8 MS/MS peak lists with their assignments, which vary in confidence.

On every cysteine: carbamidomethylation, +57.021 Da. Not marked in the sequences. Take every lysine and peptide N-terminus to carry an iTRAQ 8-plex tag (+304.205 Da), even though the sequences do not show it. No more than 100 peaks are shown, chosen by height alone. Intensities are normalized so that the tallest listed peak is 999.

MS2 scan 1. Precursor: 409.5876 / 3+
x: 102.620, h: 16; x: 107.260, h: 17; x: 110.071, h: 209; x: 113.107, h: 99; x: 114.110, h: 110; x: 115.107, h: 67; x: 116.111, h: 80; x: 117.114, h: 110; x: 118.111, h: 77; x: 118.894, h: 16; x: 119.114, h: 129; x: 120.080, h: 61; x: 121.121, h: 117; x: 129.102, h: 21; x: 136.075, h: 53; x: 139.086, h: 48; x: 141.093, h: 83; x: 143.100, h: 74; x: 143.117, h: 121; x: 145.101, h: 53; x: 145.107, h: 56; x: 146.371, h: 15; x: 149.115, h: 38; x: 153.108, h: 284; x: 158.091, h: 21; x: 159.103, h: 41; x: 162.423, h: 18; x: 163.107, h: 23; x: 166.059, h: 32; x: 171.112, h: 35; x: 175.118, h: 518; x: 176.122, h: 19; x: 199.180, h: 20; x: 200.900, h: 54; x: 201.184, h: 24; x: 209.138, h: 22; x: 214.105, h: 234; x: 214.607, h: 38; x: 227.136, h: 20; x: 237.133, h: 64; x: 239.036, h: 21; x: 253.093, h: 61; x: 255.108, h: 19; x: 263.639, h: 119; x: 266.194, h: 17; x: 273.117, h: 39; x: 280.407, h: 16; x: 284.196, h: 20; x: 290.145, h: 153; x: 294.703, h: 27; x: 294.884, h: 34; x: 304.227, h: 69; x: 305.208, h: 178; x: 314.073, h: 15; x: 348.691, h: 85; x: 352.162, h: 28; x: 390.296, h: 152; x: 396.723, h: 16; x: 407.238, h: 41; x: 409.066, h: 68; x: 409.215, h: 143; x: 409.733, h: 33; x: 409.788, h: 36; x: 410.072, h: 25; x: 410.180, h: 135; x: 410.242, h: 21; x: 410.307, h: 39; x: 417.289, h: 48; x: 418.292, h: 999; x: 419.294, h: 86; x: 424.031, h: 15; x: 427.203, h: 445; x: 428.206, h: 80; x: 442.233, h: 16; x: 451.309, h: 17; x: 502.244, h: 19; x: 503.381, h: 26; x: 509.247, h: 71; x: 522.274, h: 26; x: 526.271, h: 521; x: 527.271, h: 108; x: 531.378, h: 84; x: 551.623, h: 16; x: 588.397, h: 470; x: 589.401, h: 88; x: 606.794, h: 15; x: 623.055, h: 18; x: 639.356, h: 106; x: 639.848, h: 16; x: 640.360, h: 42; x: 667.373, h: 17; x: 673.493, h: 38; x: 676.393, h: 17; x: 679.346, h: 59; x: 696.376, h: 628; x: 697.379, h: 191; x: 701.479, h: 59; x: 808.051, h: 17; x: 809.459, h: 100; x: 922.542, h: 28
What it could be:
* LIGIVHDR (confidence 0.99)
Interpreted peaks: y1 = 175.118, y2 = 290.145, y3 = 427.203, y3^2 = 214.105, y4 = 526.271, y4^2 = 263.639, y5 = 639.356, y6 = 696.376, y6^2 = 348.691, y7 = 809.459, b1 = 418.292, b2 = 531.378, b3 = 588.397, b4 = 701.479, y1-17 = 158.091, y2-17 = 273.117, y4-17 = 509.247, y6-17 = 679.346, y7-17^2 = 396.723, a1 = 390.296, a2 = 503.381, a4 = 673.493, int IG-28 = 143.117, int IG = 171.112, int VH-28 = 209.138, int VH = 237.133, int HD = 253.093, int IGI = 284.196, int VHD = 352.162, int GIVH = 407.238, imm H = 110.071, whole tag = 305.208, reporter = 113.107, reporter = 114.110, reporter = 115.107, reporter = 116.111, reporter = 117.114, reporter = 118.111, reporter = 119.114, reporter = 121.121, y1+i = 176.122, y3^2+i = 214.607, b1+i = 419.294, y3+i = 428.206, y4+i = 527.271, b3+i = 589.401, y5+i = 640.360, y6+i = 697.379

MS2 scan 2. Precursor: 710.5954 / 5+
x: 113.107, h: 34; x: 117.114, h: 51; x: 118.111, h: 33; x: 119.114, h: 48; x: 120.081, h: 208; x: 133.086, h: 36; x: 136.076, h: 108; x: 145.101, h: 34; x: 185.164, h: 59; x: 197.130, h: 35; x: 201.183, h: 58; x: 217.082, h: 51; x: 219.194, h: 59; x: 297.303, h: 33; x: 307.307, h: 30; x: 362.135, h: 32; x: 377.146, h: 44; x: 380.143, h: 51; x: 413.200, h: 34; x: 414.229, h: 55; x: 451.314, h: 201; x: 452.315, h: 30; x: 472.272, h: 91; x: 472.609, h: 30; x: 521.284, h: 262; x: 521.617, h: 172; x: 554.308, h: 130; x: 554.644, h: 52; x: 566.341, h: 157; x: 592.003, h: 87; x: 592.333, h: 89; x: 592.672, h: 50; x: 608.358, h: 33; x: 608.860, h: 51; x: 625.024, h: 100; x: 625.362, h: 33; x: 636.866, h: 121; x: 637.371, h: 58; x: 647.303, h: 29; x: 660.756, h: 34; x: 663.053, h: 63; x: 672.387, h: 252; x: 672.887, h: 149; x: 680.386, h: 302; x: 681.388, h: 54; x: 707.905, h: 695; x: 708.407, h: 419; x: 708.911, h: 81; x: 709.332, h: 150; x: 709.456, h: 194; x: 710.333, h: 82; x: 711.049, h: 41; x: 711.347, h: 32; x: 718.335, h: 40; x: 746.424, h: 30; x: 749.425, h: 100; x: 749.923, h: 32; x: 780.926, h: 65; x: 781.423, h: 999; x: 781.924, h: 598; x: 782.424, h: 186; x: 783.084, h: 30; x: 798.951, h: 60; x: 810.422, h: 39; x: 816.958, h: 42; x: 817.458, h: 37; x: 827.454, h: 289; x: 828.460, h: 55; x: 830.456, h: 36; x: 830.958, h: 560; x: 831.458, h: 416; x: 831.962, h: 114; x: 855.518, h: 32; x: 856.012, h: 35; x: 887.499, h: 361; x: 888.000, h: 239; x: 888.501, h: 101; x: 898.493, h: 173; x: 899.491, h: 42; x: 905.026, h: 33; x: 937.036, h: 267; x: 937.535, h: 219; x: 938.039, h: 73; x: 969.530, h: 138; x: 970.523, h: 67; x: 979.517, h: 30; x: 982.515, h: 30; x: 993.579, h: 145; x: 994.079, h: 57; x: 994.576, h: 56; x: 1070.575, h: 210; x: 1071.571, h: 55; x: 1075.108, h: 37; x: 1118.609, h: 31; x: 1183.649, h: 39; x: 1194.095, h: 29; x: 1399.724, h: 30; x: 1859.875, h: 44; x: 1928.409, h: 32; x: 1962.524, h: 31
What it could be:
* GAGANALRTVGAAM[+15.9949]VLVLYSEITAAFNDK isolated at M+1 (confidence 0.99)
Interpreted peaks: y1 = 451.314, y2 = 566.341, y3 = 680.386, y4 = 827.454, y4^2 = 414.229, y5 = 898.493, y6 = 969.530, y7 = 1070.575, y8 = 1183.649, y10 = 1399.724, b10^2 = 608.358, b11^2 = 636.866, b12^2 = 672.387, b13^2 = 707.905, b14^2 = 781.423, b15^2 = 830.958, b16^2 = 887.499, b17^2 = 937.036, b18^2 = 993.579, b19^2 = 1075.108, b20^2 = 1118.609, y4-17 = 810.422, int SE = 217.082, int YSE-18 = 362.135, int FND = 377.146, int YSE = 380.143, imm Y = 136.076, reporter = 113.107, reporter = 117.114, reporter = 118.111, reporter = 119.114, y1+i = 452.315, b10^2+i = 608.860, b11^2+i = 637.371, b12^2+i = 672.887, y3+i = 681.388, b13^2+i = 708.407, b13^2+2i = 708.911, b14^2+i = 781.924, b14^2+2i = 782.424, y4+i = 828.460, b15^2+i = 831.458, b15^2+2i = 831.962, b16^2+i = 888.000, b16^2+2i = 888.501, y5+i = 899.491, b17^2+i = 937.535, b17^2+2i = 938.039, y6+i = 970.523, b18^2+i = 994.079, b18^2+2i = 994.576, y7+i = 1071.571

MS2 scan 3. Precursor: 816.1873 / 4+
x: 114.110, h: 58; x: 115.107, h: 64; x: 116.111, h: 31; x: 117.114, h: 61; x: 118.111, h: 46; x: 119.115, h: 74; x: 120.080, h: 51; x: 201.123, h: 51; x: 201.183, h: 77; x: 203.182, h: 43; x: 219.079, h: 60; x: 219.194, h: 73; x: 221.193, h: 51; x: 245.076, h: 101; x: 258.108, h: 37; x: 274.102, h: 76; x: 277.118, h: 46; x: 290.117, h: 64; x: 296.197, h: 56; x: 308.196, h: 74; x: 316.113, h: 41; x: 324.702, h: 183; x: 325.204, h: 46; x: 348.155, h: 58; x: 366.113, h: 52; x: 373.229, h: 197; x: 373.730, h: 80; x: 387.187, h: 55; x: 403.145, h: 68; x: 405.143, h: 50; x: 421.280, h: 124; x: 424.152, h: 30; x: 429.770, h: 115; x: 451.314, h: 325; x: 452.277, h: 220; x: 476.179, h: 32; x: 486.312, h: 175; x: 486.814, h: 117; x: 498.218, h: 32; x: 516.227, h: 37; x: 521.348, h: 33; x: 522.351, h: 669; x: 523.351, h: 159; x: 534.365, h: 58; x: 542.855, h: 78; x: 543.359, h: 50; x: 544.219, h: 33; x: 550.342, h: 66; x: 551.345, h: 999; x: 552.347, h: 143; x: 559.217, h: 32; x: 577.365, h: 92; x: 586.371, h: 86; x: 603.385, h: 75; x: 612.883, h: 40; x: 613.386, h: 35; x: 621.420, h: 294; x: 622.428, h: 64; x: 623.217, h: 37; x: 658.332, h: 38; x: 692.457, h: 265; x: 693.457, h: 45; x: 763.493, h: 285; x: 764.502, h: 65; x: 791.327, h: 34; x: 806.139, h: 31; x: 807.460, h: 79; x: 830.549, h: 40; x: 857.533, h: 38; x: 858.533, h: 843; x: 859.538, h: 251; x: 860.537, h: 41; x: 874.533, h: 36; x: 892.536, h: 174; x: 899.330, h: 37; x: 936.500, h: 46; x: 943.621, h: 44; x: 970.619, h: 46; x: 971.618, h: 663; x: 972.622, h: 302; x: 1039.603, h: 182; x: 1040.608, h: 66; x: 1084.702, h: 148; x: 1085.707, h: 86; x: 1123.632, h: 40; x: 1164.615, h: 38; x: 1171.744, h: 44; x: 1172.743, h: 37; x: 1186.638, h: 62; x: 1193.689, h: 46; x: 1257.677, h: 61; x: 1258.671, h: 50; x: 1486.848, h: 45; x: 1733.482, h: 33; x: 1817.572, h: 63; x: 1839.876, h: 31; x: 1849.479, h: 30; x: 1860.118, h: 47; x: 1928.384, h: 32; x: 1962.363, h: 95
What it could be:
* FVPPLIISADEIDAAM[+15.9949]AM[+15.9949]FEAAVAK isolated at M+1 (confidence 0.99)
Interpreted peaks: y1 = 451.314, y2 = 522.351, y3 = 621.420, y4 = 692.457, y5 = 763.493, y6 = 892.536, y7 = 1039.603, y8 = 1186.638, y9 = 1257.677, b1 = 452.277, b2 = 551.345, b5 = 858.533, b6 = 971.618, b7 = 1084.702, b11 = 1486.848, y6-18 = 874.533, y9-64 = 1193.689, a5 = 830.549, a6 = 943.621, int IS = 201.123, int AM[+15.9949] = 219.079, int DE = 245.076, int DAA = 258.108, int SAD = 274.102, int FE = 277.118, int AAM[+15.9949] = 290.117, int PPL = 308.196, int ADE = 316.113, int FEA = 348.155, int M[+15.9949]AM[+15.9949] = 366.113, int ISAD = 387.187, int SADE = 403.145, int DAAM[+15.9949] = 405.143, int PPLI = 421.280, int M[+15.9949]FE = 424.152, int PPLII = 534.365, reporter = 114.110, reporter = 115.107, reporter = 116.111, reporter = 117.114, reporter = 118.111, reporter = 119.115, y2+i = 523.351, b2+i = 552.347, y3+i = 622.428, y4+i = 693.457, y5+i = 764.502, b5+i = 859.538, b5+2i = 860.537, b6+i = 972.622, y7+i = 1040.608, b7+i = 1085.707, y9+i = 1258.671

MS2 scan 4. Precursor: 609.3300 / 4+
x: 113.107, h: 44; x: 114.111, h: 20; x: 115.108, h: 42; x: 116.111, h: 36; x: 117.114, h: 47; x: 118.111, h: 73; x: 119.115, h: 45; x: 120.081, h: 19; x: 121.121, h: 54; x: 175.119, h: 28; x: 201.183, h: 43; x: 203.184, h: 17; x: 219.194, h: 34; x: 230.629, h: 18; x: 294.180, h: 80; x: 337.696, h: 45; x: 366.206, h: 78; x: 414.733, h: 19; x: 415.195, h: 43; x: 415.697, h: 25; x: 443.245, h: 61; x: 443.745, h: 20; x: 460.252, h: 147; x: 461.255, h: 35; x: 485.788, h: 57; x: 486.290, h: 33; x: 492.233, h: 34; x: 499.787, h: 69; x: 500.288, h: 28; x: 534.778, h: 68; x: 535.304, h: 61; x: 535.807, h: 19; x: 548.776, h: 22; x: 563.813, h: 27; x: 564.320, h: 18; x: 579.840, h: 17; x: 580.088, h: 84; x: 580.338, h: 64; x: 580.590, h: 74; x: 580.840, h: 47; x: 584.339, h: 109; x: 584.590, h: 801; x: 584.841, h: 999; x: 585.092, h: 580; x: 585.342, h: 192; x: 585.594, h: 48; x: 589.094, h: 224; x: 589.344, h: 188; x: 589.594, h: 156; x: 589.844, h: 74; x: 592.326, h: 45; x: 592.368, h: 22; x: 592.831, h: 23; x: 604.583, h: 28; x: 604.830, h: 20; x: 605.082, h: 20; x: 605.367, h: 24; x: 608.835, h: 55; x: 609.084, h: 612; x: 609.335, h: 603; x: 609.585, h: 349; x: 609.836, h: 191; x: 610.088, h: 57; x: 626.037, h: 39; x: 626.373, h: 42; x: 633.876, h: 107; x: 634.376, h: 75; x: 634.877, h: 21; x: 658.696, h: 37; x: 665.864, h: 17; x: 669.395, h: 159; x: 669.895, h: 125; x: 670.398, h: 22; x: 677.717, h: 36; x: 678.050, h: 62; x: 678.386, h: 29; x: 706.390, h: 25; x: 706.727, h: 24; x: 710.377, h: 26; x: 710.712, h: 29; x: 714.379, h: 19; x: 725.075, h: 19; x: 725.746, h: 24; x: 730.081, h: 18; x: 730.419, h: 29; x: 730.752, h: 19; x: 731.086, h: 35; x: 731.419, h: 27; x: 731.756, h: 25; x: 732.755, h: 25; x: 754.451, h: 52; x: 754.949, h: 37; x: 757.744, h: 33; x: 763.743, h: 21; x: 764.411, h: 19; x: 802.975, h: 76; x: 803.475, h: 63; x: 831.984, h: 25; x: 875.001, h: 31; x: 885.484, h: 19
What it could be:
* RGS[+79.9663]SGPGIAGGFLKPSTR isolated at M+1 (confidence 0.95)
Interpreted peaks: y1 = 175.119, y4 = 460.252, y4^2 = 230.629, y8^2 = 605.367, y9^2 = 633.876, y10^2 = 669.395, y12^2 = 754.451, y13^2 = 802.975, y15^2 = 875.001, b5^2 = 415.195, b7^2 = 492.233, b8^2 = 548.776, b14^3 = 658.696, b3-98^2 = 294.180, b4-98^2 = 337.696, b5-98^2 = 366.206, b6-98^2 = 414.733, b7-98 = 885.484, b7-98^2 = 443.245, b8-98^2 = 499.787, b9-98^2 = 535.304, b10-98^2 = 563.813, b11-98^2 = 592.326, b12-98^2 = 665.864, precursor-98^4 = 584.590, precursor-18^4 = 604.583, precursor-17^4 = 604.830, precursor^4 = 609.084, reporter = 113.107, reporter = 114.111, reporter = 115.108, reporter = 116.111, reporter = 117.114, reporter = 118.111, reporter = 119.115, reporter = 121.121, b5^2+i = 415.697, b7-98^2+i = 443.745, y4+i = 461.255, b8-98^2+i = 500.288, b9-98^2+i = 535.807, b10-98^2+i = 564.320, precursor-98^4+i = 584.841, precursor-98^4+2i = 585.092, precursor-98^4+3i = 585.342, b11-98^2+i = 592.831, precursor-17^4+i = 605.082, precursor^4+i = 609.335, precursor^4+2i = 609.585, precursor^4+3i = 609.836, y9^2+i = 634.376, y9^2+2i = 634.877, y10^2+i = 669.895, y10^2+2i = 670.398, y12^2+i = 754.949, y13^2+i = 803.475

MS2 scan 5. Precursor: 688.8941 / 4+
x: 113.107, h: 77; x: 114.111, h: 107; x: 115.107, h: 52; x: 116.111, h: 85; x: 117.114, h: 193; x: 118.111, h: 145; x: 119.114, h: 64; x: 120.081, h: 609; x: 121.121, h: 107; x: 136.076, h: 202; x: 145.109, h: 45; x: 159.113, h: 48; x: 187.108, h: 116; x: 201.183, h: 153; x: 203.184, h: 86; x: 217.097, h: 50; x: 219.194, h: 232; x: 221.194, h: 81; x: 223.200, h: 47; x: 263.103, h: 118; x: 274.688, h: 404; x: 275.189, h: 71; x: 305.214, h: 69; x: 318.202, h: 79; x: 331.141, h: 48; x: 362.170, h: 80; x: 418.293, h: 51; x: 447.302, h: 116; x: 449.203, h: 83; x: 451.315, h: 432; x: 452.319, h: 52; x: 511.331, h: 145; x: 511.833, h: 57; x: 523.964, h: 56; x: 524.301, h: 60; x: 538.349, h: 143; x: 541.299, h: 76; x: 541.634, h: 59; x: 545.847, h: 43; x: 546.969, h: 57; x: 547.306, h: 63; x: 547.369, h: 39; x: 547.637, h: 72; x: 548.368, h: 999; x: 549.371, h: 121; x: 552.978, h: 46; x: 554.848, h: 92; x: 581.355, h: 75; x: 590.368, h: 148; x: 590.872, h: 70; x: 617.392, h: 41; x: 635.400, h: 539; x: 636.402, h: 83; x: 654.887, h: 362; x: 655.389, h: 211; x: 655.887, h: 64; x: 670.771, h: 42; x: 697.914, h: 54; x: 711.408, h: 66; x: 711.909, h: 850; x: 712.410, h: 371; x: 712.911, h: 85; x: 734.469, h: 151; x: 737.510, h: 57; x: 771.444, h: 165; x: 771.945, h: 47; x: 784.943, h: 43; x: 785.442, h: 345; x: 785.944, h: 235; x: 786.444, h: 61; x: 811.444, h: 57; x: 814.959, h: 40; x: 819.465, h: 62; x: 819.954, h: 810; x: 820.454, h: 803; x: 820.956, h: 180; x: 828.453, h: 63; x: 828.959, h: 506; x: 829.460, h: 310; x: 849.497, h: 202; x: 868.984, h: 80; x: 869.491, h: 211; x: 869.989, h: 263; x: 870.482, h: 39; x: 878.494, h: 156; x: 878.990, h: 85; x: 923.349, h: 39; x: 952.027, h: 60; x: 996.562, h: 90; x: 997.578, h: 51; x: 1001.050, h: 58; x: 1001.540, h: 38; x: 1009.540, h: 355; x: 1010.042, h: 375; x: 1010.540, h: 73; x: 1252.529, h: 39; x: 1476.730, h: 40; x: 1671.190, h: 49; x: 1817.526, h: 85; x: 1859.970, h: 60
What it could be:
* KGVQSAENFSVFDVSPK isolated at M+1 (confidence 0.99)
Interpreted peaks: y1 = 451.315, y2 = 548.368, y2^2 = 274.688, y3 = 635.400, y3^2 = 318.202, y4 = 734.469, y5 = 849.497, y6 = 996.562, b1 = 737.510, b3^2 = 447.302, b4^2 = 511.331, b5^2 = 554.848, b6^2 = 590.368, b7^2 = 654.887, b8^2 = 711.909, b9^2 = 785.442, b10^2 = 828.959, b11^2 = 878.494, b12^2 = 952.027, b13^2 = 1009.540, y3-18 = 617.392, b5-18^2 = 545.847, b6-18^2 = 581.355, b10-18^2 = 819.954, b11-18^2 = 869.491, int SV-28 = 159.113, int SV = 187.108, int FD = 263.103, int VFD = 362.170, int SVFD = 449.203, whole tag = 305.214, reporter = 113.107, reporter = 114.111, reporter = 115.107, reporter = 116.111, reporter = 117.114, reporter = 118.111, reporter = 119.114, reporter = 121.121, y2^2+i = 275.189, y1+i = 452.319, b4^2+i = 511.833, y2+i = 549.371, b6^2+i = 590.872, y3+i = 636.402, b7^2+i = 655.389, b7^2+2i = 655.887, b8^2+i = 712.410, b8^2+2i = 712.911, b9^2+i = 785.944, b9^2+2i = 786.444, b10-18^2+i = 820.454, b10-18^2+2i = 820.956, b10^2+i = 829.460, b11-18^2+i = 869.989, b11-18^2+2i = 870.482, b11^2+i = 878.990, y6+i = 997.578, b13^2+i = 1010.042, b13^2+2i = 1010.540

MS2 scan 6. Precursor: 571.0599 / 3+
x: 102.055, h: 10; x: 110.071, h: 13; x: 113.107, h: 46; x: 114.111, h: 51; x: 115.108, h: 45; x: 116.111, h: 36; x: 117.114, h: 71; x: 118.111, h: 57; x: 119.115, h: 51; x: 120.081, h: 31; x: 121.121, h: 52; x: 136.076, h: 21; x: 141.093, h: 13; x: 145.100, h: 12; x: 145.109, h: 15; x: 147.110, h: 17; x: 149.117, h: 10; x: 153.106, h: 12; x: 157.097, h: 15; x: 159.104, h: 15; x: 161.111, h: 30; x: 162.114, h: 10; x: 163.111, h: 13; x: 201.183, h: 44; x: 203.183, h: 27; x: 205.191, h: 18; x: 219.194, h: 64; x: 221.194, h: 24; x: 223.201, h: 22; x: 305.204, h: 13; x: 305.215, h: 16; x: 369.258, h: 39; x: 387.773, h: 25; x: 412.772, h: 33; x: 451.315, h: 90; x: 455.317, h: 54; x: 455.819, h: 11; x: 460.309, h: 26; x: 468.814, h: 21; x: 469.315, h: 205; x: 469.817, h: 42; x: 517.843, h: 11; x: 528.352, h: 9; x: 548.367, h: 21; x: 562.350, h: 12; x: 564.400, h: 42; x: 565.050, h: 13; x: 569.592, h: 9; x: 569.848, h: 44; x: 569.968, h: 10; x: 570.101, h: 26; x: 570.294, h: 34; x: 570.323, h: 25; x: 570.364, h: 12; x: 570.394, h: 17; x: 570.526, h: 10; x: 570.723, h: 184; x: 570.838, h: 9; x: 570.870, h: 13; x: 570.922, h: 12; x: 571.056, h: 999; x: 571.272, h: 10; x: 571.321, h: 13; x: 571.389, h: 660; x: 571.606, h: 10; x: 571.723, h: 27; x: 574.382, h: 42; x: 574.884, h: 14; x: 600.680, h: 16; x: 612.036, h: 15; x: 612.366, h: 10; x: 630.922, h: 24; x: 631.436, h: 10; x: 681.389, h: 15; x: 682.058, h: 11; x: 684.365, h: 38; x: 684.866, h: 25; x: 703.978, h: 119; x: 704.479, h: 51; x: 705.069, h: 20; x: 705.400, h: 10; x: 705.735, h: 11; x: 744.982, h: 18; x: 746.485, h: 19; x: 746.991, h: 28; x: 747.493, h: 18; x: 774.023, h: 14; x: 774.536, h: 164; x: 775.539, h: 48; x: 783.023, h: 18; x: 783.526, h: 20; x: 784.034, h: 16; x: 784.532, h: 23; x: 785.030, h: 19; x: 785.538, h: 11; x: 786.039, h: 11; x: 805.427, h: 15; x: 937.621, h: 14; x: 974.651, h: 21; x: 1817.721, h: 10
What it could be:
* KSLPLIK (confidence 0.99)
Interpreted peaks: y1 = 451.315, y2 = 564.400, y4 = 774.536, y4^2 = 387.773, y6 = 974.651, b1^2 = 369.258, b2^2 = 412.772, b3 = 937.621, b3^2 = 469.315, b4^2 = 517.843, b5^2 = 574.382, b6^2 = 630.922, b3-18^2 = 460.309, precursor-18^3 = 565.050, precursor^3 = 571.056, whole tag = 305.215, reporter = 113.107, reporter = 114.111, reporter = 115.108, reporter = 116.111, reporter = 117.114, reporter = 118.111, reporter = 119.115, reporter = 121.121, b3^2+i = 469.817, precursor^3+i = 571.389, precursor^3+2i = 571.723, b5^2+i = 574.884, y4+i = 775.539

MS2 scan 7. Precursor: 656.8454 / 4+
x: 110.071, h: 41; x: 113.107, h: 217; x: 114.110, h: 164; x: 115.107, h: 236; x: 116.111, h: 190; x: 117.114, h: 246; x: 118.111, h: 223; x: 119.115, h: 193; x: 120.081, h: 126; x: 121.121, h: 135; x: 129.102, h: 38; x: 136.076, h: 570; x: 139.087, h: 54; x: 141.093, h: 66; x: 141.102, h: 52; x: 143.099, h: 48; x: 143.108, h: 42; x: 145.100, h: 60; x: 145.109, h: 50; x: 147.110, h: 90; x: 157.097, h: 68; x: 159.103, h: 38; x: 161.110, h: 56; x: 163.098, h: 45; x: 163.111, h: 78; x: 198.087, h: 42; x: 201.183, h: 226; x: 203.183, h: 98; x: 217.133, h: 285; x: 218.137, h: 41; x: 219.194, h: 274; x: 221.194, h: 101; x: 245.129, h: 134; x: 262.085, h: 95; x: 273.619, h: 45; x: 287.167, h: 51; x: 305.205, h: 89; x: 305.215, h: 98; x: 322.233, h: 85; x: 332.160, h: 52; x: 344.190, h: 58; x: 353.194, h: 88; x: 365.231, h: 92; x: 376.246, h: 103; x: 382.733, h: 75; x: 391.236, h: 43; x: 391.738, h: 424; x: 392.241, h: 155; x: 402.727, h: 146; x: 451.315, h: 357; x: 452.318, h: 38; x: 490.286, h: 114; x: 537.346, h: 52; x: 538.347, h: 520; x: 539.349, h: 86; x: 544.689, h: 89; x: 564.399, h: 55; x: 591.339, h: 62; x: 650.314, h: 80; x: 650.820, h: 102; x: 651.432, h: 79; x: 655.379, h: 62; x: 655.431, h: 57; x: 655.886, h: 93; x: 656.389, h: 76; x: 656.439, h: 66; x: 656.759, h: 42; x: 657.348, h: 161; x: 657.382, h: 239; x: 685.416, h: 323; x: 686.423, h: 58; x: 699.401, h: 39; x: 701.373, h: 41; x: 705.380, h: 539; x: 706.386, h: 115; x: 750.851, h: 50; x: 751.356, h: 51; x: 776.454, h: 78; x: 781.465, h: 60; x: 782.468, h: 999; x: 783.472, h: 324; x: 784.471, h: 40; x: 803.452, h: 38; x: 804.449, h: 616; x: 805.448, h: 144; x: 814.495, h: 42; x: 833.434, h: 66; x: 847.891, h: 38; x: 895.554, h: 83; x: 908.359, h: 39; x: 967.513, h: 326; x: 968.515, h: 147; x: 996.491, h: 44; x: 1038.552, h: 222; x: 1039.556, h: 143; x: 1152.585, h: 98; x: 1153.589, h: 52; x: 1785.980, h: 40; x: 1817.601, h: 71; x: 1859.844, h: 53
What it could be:
* ANTNVYANM[+15.9949]NSGATLPFSK (confidence 0.99)
Interpreted peaks: y1 = 451.315, y2 = 538.347, y3 = 685.416, y4 = 782.468, y4^2 = 391.738, y5 = 895.554, b1 = 376.246, b2 = 490.286, b3 = 591.339, b4 = 705.380, b5 = 804.449, b6 = 967.513, b7 = 1038.552, b8 = 1152.585, y4-18^2 = 382.733, a5 = 776.454, int PF-28 = 217.133, int PF = 245.129, int NM[+15.9949] = 262.085, int PFS = 332.160, imm Y = 136.076, whole tag = 305.215, reporter = 113.107, reporter = 114.110, reporter = 115.107, reporter = 116.111, reporter = 117.114, reporter = 118.111, reporter = 119.115, reporter = 121.121, int PF-28+i = 218.137, y4^2+i = 392.241, y1+i = 452.318, y2+i = 539.349, y3+i = 686.423, b4+i = 706.386, y4+i = 783.472, y4+2i = 784.471, b5+i = 805.448, b6+i = 968.515, b7+i = 1039.556, b8+i = 1153.589

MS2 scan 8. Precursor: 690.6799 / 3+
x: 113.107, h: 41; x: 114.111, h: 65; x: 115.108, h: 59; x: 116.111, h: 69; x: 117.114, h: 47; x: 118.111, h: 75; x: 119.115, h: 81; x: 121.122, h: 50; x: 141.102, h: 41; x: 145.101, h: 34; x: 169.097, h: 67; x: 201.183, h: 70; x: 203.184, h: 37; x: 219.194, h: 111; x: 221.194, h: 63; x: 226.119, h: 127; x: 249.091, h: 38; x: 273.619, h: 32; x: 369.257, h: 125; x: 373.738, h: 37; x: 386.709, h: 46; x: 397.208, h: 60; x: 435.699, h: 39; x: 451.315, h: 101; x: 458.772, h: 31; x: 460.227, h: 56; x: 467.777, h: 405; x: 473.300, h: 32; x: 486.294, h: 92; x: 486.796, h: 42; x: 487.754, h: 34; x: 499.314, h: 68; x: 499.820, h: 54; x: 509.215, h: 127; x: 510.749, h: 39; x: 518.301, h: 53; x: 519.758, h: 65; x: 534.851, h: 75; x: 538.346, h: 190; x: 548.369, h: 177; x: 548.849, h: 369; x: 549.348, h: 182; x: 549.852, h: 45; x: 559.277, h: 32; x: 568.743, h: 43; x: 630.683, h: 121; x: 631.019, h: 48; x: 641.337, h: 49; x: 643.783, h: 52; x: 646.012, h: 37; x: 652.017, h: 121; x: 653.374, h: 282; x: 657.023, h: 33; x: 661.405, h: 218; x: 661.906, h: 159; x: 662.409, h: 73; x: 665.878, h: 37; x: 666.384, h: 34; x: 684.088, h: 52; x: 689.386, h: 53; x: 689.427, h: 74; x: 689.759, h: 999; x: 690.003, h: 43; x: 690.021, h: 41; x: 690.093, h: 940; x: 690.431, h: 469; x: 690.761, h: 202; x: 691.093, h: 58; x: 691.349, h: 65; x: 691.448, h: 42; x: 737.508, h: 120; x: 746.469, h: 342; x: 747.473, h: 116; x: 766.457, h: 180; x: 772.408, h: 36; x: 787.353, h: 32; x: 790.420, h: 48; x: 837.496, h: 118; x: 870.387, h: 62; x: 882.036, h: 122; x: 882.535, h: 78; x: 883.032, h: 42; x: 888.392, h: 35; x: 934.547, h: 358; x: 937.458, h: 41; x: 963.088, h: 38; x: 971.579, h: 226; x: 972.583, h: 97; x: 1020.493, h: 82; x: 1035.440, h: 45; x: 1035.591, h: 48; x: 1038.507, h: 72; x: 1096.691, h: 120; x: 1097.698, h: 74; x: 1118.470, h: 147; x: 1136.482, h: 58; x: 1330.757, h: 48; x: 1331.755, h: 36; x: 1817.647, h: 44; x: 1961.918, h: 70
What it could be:
* SVS[+79.9663]ETM[+15.9949]TPALDSK (confidence 0.60)
* S[+79.9663]VSETM[+15.9949]TPALDSK (confidence 0.40)
Too few site-determining ions to place the modification firmly.
Interpreted peaks (best match): y1 = 451.315, y2 = 538.346, y3 = 653.374, y4 = 766.457, y5 = 837.496, y6 = 934.547, y6^2 = 467.777, y7 = 1035.591, y7^2 = 518.301, b4 = 787.353, b5 = 888.392, b6 = 1035.440, b7 = 1136.482, y6-18^2 = 458.772, b2-18 = 473.300, b5-98 = 790.420, b5-18 = 870.387, b6-98 = 937.458, b7-98 = 1038.507, b7-18 = 1118.470, int PALD = 397.208, reporter = 113.107, reporter = 114.111, reporter = 115.108, reporter = 116.111, reporter = 117.114, reporter = 118.111, reporter = 119.115, reporter = 121.122

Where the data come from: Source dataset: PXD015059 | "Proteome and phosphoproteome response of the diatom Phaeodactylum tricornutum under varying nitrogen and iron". The sample material stems from Phaeodactylum tricornutum. The diatom Phaeodactylum tricornutum was grown under varying iron levels over a diel cycle, or under short-term nitrogen changes with different nitrogen sources. The proteome and phosphoproteome were profiled with iTRAQ labelling to find phosphorylation changes tied to nutrient status. The experiment used LTQ Orbitrap Velos as its mass spectrometer.